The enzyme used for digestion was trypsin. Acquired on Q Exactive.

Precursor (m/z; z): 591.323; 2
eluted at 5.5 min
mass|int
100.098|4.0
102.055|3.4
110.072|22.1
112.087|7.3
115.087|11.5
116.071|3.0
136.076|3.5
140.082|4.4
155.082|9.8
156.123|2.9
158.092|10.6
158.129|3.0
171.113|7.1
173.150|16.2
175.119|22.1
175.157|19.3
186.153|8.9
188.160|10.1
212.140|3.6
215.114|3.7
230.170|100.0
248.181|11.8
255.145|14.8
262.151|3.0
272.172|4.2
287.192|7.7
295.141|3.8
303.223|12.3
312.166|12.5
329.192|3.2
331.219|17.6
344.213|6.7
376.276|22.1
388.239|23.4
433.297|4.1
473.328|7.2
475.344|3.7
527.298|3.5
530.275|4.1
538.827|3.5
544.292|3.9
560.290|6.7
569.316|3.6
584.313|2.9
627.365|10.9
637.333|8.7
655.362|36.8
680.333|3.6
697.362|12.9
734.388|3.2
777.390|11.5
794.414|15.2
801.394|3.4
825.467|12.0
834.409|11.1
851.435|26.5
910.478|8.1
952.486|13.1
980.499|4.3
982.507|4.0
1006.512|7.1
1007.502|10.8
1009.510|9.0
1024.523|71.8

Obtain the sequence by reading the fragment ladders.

Neutral precursor mass: 1180.631 Da, from m/z 591.323 at charge 2+.

y ions in order from the C-terminus, measured from water plus a proton (19.018):
y1 175.119: +156.101 = R
y2 272.172: +97.053 = P
y3 329.192: +57.020 = G
y5 527.298: +198.106 = possibly P + T
y6 584.313: +57.015 = G
y7 697.362: +113.049 = P(+15.99)
y8 794.414: +97.052 = P
y9 851.435: +57.021 = G
From the final y ion to the whole peptide (MH+): 330.20 = T with the terminal +229.16

b fragments, read from the N-terminus, starting with one proton (1.007):
b1 331.219: +330.212 = T with the terminal +229.16
b2 388.239: +57.020 = G
b 655.362: +267.123 = a gap that this step does not resolve
b 910.478: +255.116 = a gap that this step does not resolve
What remains between the final b ion and the whole peptide (MH+, less water)? 253.15 = possibly P + R

Putting the steps together: [TMT6plex]-TGPP[Oxidation]G(198.106 Da)GPR. This is not a full sequence.

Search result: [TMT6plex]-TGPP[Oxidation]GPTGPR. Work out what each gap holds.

The gap of 198.106 is PT, calculated 198.100.
Calculated mass 1180.640 Da; observed 1180.631 Da.

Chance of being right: 0.90
Fragment ions: 175.119 [y1], 272.172 [y2], 329.192 [y3], 527.298 [y5], 584.313 [y6], 697.362 [y7], 794.414 [y8], 851.435 [y9], 331.219 [b1], 388.239 [b2], 655.362 [b5], 910.478 [b8], 158.092 [y1-NH3], 255.145 [y2-NH3], 312.166 [y3-NH3], 680.333 [y7-NH3], 777.390 [y8-NH3], 834.409 [y9-NH3], 303.223 [a1], 627.365 [a5], 112.087 [imm(R-NH3)], 230.170 [whole tag]